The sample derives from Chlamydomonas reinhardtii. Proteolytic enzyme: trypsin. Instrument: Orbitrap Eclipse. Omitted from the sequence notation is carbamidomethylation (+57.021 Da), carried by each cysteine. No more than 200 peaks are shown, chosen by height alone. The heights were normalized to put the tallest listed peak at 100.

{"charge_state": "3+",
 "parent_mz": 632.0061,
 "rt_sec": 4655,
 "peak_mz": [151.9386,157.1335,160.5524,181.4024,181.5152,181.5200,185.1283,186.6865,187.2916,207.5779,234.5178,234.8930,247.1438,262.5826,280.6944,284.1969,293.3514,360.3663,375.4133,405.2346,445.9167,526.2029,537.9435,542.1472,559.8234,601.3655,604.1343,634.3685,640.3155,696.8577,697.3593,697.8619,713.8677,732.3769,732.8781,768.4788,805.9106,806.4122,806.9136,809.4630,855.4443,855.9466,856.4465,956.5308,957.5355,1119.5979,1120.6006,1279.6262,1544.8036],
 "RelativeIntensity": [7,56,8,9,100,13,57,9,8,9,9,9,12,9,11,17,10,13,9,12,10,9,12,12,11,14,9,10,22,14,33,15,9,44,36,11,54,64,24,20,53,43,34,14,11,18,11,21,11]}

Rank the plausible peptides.
AIVFALCYFHAALLER [very strong]

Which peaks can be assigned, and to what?
157.1335 a2+; 185.1283 b2+; 247.1438 internal VF; 284.1969 b3+; 405.2346 y7++; 601.3655 y5+; 640.3155 y10++; 696.8577 y11++; 732.3769 y12++; 732.8781 y12++ isotope; 805.9106 y13++; 806.4122 y13++ isotope; 806.9136 y13++ 2nd isotope; 809.4630 y7+; 855.4443 y14++; 855.9466 y14++ isotope; 856.4465 y14++ 2nd isotope; 956.5308 y8+; 957.5355 y8+ isotope; 1119.5979 y9+; 1120.6006 y9+ isotope; 1279.6262 y10+

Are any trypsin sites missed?
No site was missed.

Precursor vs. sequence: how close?
The calculated m/z is 632.0063, so the error is -0.3 ppm.

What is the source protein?
Dynein beta chain, flagellar outer arm (ODA4, Q39565), residues 4120 to 4135; number of other genes with the same peptide: 1.